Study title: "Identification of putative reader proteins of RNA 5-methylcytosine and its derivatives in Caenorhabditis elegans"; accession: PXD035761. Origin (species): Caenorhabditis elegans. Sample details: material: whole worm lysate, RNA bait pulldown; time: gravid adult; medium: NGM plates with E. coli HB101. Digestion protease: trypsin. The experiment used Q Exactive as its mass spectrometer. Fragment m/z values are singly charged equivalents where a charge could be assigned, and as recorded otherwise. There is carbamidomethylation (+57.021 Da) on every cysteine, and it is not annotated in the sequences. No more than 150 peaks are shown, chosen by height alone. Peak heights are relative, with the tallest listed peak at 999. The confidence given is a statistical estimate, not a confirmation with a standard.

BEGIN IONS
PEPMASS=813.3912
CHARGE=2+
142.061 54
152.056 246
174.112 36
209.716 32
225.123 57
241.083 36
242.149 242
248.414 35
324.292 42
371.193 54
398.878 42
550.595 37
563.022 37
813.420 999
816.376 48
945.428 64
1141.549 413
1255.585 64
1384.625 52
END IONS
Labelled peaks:
- 816.376: y7
- 945.428: y8 +E
- 1141.549: y10 +PV
- 1255.585: y11 +N
- 1384.625: y12 +E
- 242.149: b2 +IQ
- 371.193: b3 +E
- 225.123: b2-17
Shortlist:
* IQENPVEEEQPTGR (confidence 0.90)
Modifications: none; Chemical formula: C67H108N20O27; Calculated mass: 1624.7693 Da; Explained intensity: 38%; Cleavages seen: 5 of 13; Protein: non-specific serine/threonine protein kinase (CELE_W04B5.5, Q9UA62); Residues: 191-204